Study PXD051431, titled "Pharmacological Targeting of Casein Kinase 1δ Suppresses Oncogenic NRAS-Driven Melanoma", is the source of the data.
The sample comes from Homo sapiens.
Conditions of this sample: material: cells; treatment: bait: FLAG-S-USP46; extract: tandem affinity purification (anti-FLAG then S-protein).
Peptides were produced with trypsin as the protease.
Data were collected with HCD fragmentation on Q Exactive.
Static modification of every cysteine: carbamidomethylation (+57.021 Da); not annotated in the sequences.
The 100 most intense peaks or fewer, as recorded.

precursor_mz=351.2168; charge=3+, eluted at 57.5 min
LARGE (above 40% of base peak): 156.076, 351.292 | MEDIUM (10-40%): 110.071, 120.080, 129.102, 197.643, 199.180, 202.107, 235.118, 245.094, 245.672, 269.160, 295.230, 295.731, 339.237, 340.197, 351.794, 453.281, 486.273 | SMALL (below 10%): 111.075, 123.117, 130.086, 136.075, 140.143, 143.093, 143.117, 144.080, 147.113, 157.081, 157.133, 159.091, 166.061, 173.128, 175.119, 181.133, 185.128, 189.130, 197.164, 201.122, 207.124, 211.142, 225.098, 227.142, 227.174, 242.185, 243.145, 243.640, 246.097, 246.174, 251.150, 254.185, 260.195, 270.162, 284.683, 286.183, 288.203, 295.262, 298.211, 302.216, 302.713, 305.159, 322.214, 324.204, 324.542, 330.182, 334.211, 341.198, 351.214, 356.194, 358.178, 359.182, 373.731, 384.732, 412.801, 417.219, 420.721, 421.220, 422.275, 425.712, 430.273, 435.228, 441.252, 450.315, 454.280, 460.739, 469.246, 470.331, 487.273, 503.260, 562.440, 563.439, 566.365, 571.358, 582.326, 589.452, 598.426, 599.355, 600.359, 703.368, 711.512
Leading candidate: KLPM[Oxidation]ILALH - secure
Molecular formula: C49H86N12O11S; Precursor error: +2.5 ppm; Share of listed intensity explained: 48%; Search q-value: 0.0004; Observed mass: 1050.629 Da; Cleavage: one end was not made by the enzyme
What each peak is: {"110.071": "immonium H", "111.075": "immonium H iso1", "156.076": "y1", "157.081": "y1 iso1", "157.133": "int. LA-CO", "185.128": "int. LA", "199.180": "int. IL-CO", "211.142": "int. LP", "227.142": "y4^2+", "227.174": "int. IL", "242.185": "b2", "243.640": "b4^2+", "245.094": "int. PM[Oxidation]", "246.097": "int. PM[Oxidation] iso1", "251.150": "y2-H2O", "269.160": "y2", "270.162": "y2 iso1", "298.211": "int. ILA", "322.214": "b3-NH3", "339.237": "b3", "340.197": "y3", "341.198": "y3 iso1", "351.214": "p^3+", "358.178": "int. LPM[Oxidation]", "359.182": "int. LPM[Oxidation] iso1", "422.275": "b4-CH4SO", "453.281": "y4", "454.280": "y4 iso1", "469.246": "b4-NH3", "486.273": "b4", "487.273": "b4 iso1", "566.365": "y5", "571.358": "a5", "582.326": "b5-NH3", "599.355": "b5", "600.359": "b5 iso1"}